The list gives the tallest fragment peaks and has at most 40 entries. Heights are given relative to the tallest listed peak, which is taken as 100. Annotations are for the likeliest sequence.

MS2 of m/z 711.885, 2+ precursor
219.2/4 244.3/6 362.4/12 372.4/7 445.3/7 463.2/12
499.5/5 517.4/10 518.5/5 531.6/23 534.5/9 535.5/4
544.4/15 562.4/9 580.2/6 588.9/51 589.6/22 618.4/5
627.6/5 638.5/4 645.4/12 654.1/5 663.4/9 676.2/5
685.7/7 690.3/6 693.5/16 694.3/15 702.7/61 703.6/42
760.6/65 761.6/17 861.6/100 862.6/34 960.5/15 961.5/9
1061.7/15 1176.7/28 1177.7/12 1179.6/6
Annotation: [(244.3, "y2 +PK"), (372.4, "y3 +K"), (760.6, "y6 +PQY"), (861.6, "y7 +T"), (960.5, "y8 +V"), (1061.7, "y9 +T"), (531.6, "y9²⁺"), (1176.7, "y10 +D"), (588.9, "y10²⁺"), (638.5, "y11²⁺ +V"), (362.4, "b3 +FVD"), (463.2, "b4 +T"), (562.4, "b5 +V"), (1179.6, "b10"), (517.4, "y4-H2O"), (445.3, "b4-H2O"), (544.4, "b5-H2O"), (219.2, "a2"), (534.5, "a5"), (645.4, "b6-H2O or y5-H2O"), (663.4, "b6 or y5"), (702.7, "prec-H2O²⁺"), (761.6, "y6 iso1"), (862.6, "y7 iso1"), (961.5, "y8 iso1"), (1177.7, "y10 iso1")]
Putative peptide: FVDTVTPQYKPK - very high
Chemical formula: C67H103N15O19 | Monoisotopic mass: 1421.7555 Da | Intensity explained: 79% | Bond coverage: 8 of 11

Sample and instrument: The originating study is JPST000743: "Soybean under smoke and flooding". Experimental condition: organism: Glycine max. The proteins were cleaved with trypsin. Instrument used: LTQ Orbitrap. The fragment scans are low resolution (about ±0.5 m/z).